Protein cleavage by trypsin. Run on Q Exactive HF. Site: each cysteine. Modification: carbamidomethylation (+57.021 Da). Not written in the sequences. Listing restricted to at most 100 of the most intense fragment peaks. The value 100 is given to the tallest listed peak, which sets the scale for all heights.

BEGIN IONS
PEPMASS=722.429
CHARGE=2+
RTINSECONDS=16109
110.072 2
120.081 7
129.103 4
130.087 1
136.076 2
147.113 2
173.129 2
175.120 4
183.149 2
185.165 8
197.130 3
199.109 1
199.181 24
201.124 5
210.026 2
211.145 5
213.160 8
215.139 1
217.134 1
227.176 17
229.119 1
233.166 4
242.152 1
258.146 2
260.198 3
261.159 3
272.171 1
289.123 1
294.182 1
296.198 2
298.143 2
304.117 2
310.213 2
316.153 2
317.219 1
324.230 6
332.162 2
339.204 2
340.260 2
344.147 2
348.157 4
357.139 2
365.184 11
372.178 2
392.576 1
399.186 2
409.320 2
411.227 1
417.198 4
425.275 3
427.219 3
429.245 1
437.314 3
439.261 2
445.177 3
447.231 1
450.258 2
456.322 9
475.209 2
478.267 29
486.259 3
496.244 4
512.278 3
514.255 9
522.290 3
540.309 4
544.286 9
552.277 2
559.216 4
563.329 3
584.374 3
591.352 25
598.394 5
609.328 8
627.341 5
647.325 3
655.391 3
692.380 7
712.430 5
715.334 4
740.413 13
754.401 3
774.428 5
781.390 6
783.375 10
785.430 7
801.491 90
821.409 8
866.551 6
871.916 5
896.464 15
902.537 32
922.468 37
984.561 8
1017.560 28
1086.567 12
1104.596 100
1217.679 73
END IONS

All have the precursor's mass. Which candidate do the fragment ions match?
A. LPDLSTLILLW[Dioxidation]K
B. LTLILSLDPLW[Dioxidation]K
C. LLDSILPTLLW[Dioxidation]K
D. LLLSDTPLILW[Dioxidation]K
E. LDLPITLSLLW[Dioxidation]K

D = LLLSDTPLILW[Dioxidation]K.

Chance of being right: 0.90
Fragment matches:
y1-18 129.103
y1-17 130.087
y1 147.113
internal-LS-28 173.129
internal-PL-28 183.149
internal-TP 199.109
a2 199.181
internal-LS 201.124
internal-PL 211.145
b2 227.176
internal-LSD-18 298.143
internal-SDT 304.117
internal-LSD 316.153
internal-PLI 324.230
internal-LW[Dioxidation] 332.162
b3 340.260
y2-17 348.157
y2 365.184
internal-LSDT 417.198
internal-TPLI 425.275
internal-DTPL 427.219
internal-PLIL 437.314
y3 478.267
y9-17^2+ 544.286
y4 591.352
a7 712.430
b7 740.413
y6 801.491
y7 902.537
y8 1017.560
y9 1104.596
y10 1217.679